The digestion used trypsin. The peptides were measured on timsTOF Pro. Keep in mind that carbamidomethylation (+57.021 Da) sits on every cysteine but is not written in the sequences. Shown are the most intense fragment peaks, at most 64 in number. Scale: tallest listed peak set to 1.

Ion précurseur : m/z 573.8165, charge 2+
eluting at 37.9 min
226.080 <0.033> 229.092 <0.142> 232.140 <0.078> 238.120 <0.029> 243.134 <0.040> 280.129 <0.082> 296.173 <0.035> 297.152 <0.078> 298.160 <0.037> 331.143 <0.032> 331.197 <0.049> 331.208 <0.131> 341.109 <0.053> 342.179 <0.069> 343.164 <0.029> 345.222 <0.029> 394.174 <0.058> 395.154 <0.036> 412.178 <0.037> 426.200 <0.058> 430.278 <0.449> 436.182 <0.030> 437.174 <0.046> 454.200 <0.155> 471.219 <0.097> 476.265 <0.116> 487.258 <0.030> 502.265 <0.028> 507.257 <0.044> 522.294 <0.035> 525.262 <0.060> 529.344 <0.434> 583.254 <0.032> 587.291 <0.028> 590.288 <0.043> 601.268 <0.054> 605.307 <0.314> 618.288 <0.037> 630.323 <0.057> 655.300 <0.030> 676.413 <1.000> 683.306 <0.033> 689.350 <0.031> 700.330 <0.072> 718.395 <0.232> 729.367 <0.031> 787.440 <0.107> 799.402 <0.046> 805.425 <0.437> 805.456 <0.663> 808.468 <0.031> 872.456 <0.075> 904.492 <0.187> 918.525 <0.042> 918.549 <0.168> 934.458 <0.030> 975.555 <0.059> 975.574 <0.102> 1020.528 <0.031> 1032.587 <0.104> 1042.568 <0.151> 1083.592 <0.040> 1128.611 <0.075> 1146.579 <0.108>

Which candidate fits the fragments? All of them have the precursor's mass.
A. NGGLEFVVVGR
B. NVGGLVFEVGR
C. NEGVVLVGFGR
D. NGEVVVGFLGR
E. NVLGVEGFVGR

NGGLEFVVVGR, choice A. Match counts for b and y ions: 13 for A, 3 for B, 2 for C, 4 for D and 3 for E.

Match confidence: confident
Peak annotations: [(229.092, "b_3+"), (232.140, "y_2+"), (243.134, "internal-LE"), (331.208, "y_3+"), (342.179, "b_4+"), (430.278, "y_4+"), (454.200, "b_5-NH3+"), (471.219, "b_5+"), (529.344, "y_5+"), (601.268, "b_6-NH3+"), (618.288, "b_6+"), (676.413, "y_6+"), (700.330, "b_7-NH3+"), (787.440, "y_7-H2O+"), (799.402, "b_8-NH3+"), (805.456, "y_7+"), (918.549, "y_8+"), (975.555, "y_9+"), (1032.587, "y_10+")]